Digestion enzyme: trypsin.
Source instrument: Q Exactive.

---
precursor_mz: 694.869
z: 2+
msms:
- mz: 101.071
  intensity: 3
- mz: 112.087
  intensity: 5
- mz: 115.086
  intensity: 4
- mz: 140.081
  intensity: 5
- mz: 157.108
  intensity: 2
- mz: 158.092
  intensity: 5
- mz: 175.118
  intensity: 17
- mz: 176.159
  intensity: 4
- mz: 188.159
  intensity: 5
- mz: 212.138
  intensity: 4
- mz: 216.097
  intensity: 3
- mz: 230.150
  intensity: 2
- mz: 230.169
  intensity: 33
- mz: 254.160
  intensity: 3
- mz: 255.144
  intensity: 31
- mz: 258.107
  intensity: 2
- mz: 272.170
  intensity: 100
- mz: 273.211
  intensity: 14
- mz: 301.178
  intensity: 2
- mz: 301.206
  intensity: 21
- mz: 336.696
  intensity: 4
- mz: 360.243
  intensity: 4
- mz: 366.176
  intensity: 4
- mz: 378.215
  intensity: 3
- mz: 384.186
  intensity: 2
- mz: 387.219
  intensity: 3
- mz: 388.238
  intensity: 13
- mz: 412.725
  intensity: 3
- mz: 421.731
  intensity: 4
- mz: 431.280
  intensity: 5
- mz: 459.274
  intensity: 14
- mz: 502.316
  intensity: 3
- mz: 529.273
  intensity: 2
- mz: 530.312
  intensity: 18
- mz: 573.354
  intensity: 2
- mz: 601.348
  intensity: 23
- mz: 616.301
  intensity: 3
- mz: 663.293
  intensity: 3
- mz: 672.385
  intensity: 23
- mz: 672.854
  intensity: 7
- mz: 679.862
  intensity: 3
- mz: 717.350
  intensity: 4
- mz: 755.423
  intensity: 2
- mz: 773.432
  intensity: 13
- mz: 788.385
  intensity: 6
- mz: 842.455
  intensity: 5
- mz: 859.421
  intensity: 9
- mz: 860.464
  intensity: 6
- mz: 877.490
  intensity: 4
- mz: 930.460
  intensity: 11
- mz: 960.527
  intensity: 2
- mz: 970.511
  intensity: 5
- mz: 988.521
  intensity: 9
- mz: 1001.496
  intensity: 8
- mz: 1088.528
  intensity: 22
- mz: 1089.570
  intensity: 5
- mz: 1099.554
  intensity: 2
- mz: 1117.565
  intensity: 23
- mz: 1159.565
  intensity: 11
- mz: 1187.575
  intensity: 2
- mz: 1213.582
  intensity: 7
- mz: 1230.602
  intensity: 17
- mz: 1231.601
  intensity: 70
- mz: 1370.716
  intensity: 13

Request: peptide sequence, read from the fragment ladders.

With a charge of 2+, the precursor at m/z 694.869 amounts to 1387.723 Da as a neutral molecule.

Reading the y ions from the C-terminus, with water plus a proton (19.018) as the start:
y1 175.118: +156.100 = R
y2 272.170: +97.052 = P
y4 529.273: +257.103 = a gap that may be A + W, or C(+57.02) + P, or E + Q (this step gives no order)
y5 616.301: +87.028 = S
y6 717.350: +101.049 = T
y7 788.385: +71.035 = A
y8 859.421: +71.036 = A
y9 930.460: +71.039 = A
y10 1001.496: +71.036 = A
y11 1088.528: +87.032 = S
From the final y ion to the full peptide (MH+): 300.20 = A with the terminal +229.16

b series, read from the N-terminus, beginning at a proton (1.007):
b1 301.206: +300.199 = A with the terminal +229.16
b2 388.238: +87.032 = S
b3 459.274: +71.036 = A
b4 530.312: +71.038 = A
b5 601.348: +71.036 = A
b6 672.385: +71.037 = A
b7 773.432: +101.047 = T
b8 860.464: +87.032 = S
b9 988.521: +128.057 = Q
b10 1117.565: +129.044 = E
End of the b ladder to MH+ - H2O: 253.16 = a gap that may be P + R (this step gives no order)

The spectrum is assigned to [TMT6plex]-ASAAAATSQEPR, calculated mass 1387.726 Da.

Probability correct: 99%
Explained peaks: y_2 (272.170); intact tag (230.169); y_2-NH3 (255.144); b_10 (1117.565); b_5 (601.348); b_6 (672.385); y_11 (1088.528); b_1 (301.206); b_4 (530.312); y_1 (175.118); b_3 (459.274); a_1 (273.211); b_7 (773.432); b_2 (388.238); y_9 (930.460); y_8 (859.421); b_9 (988.521); y_10 (1001.496); y_7 (788.385); b_8 (860.464); a_10 (1089.570); b_9-H2O (970.511); Imm-R-NH3 (112.087); b_8-H2O (842.455); a_3 (431.280); y_1-NH3 (158.092); y_6 (717.350); a_2 (360.243); Imm-Q (101.071); y_5 (616.301); y_2-H2O (254.160); a_4 (502.316); int SQ (216.097); b_7-H2O (755.423); y_4 (529.273); y_3-NH3 (384.186); a_5 (573.354); a_9 (960.527); b_10-H2O (1099.554); int QE (258.107); y_1-H2O (157.108)